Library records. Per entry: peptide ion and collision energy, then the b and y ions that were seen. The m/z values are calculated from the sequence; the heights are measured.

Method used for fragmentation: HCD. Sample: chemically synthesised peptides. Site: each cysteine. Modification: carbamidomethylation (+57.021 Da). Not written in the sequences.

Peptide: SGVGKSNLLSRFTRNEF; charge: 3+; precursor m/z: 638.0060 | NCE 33
145.061	0.08 [b2+]
166.086	0.51 [y1+]
244.129	0.10 [b3+]
516.278	0.04 [b6+]
585.307	0.04 [y9++]
641.849	0.06 [y10++]
698.870	0.12 [y11++]
742.386	0.72 [y12++]
743.405	0.14 [b8+]
806.434	0.22 [y13++]
809.445	0.06 [b15++]
834.944	1.00 [y14++]
884.479	0.08 [y15++]
912.989	0.05 [y16++]

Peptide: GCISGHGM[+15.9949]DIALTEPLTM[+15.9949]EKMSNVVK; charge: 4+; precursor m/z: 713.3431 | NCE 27
147.113	0.18 [y1+]
173.128	0.07 [y3++]
218.059	0.70 [b2+]
246.181	0.14 [y2+]
331.143	0.11 [b3+]
464.912	0.06 [y12+++]
466.173	0.24 [b9++]
522.716	0.10 [b10++]
558.234	0.16 [b11++]
591.797	0.07 [y10++]
614.776	0.05 [b12++]
665.300	0.06 [b13++]
696.865	1.00 [y12++]
761.386	0.27 [y13++]
811.732	0.09 [y22+++]
811.910	0.75 [y14++]
816.313	0.08 [b8+]
840.743	0.52 [y23+++]
868.452	0.47 [y15++]
878.438	0.62 [y24+++]
903.971	0.78 [y16++]
931.340	0.23 [b9+]
1044.424	0.08 [b10+]
1115.461	0.13 [b11+]
1182.586	0.06 [y10+]
1392.723	0.16 [y12+]

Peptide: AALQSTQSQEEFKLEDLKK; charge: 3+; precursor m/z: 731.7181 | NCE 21
143.081	0.09 [b2+]
147.113	0.04 [y1+]
256.166	0.25 [b3+]
275.208	0.02 [y2+]
384.224	0.21 [b4+]
388.292	0.04 [y3+]
471.256	0.08 [b5+]
503.319	0.01 [y4+]
510.808	0.02 [y8++]
572.304	0.03 [b6+]
575.329	0.02 [y9++]
639.851	0.04 [y10++]
700.362	0.04 [b7+]
703.880	0.03 [y11++]
747.396	0.14 [y12++]
811.425	0.15 [y13++]
861.949	0.32 [y14++]
903.431	0.03 [b16++]
905.465	1.00 [y15++]
969.494	0.58 [y16++]
1026.036	0.15 [y17++]

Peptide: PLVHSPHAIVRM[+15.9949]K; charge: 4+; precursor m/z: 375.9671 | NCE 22
211.144	0.23 [b2+]
224.139	0.21 [b4++]
267.655	0.23 [b5++]
275.163	0.01 [y4++]
290.837	0.07 [y7+++]
310.213	0.04 [b3+]
323.188	0.33 [y8+++]
331.705	0.02 [y5++]
352.199	0.18 [y9+++]
367.223	0.23 [y6++]
384.711	0.10 [b7++]
397.885	0.51 [y10+++]
403.240	0.01 [b11+++]
420.230	0.12 [b8++]
430.908	1.00 [y11+++]
435.753	0.27 [y7++]
447.271	0.40 [b4+]
450.249	0.04 [y3+]
468.603	0.82 [y12+++]
476.772	0.01 [b9++]
484.279	0.50 [y8++]
527.795	0.28 [y9++]
534.303	0.09 [b5+]
549.318	0.11 [y4+]
596.324	0.30 [y10++]
645.859	0.04 [y11++]
662.402	0.10 [y5+]
733.439	0.08 [y6+]

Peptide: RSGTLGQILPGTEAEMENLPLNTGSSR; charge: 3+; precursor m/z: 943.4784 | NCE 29
175.119	0.06 [y1+]
262.151	0.02 [y2+]
406.204	0.05 [y4+]
407.233	0.02 [b8++]
416.220	0.09 [y8++]
507.252	0.06 [y5+]
515.294	0.02 [b5+]
572.315	0.02 [b6+]
621.295	0.10 [y6+]
691.375	0.04 [b14++]
700.374	0.12 [b7+]
734.379	0.04 [y7+]
755.897	0.08 [b15++]
813.458	0.22 [b8+]
821.417	0.02 [b16++]
831.432	1.00 [y8+]
885.938	0.04 [b17++]
926.542	0.69 [b9+]
942.960	0.05 [b18++]
951.947	0.06 [y18++]
999.502	0.08 [b19++]
1008.489	0.02 [y19++]
1058.559	0.15 [y10+]
1187.601	0.09 [y11+]
1310.706	0.03 [b13+]
1318.642	0.06 [y12+]
1381.743	0.03 [b14+]
1447.685	0.02 [y13+]
1510.786	0.06 [b15+]

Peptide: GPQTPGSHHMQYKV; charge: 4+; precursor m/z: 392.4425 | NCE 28
118.086	0.20 [y1+]
155.081	0.58 [b2+]
246.181	0.42 [y2+]
269.155	0.02 [y4++]
283.140	0.21 [b3+]
314.825	0.03 [y7+++]
334.675	0.05 [y5++]
343.836	0.05 [y8+++]
344.156	0.04 [b10+++]
362.843	0.03 [y9+++]
384.188	0.41 [b4+]
395.194	1.00 [y10+++]
403.205	0.24 [y6++]
409.245	0.25 [y3+]
428.877	0.06 [y11+++]
450.210	0.04 [b9++]
471.563	0.05 [y12+++]
471.734	0.27 [y7++]
481.241	0.03 [b5+]
515.250	0.21 [y8++]
537.303	0.13 [y4+]
543.761	0.84 [y9++]
579.759	0.02 [b11++]
592.287	0.79 [y10++]
642.811	0.02 [y11++]
661.291	0.02 [b12++]
668.344	0.21 [y5+]
762.353	0.02 [b8+]
805.403	0.22 [y6+]
942.461	0.02 [y7+]
1086.515	0.03 [y9+]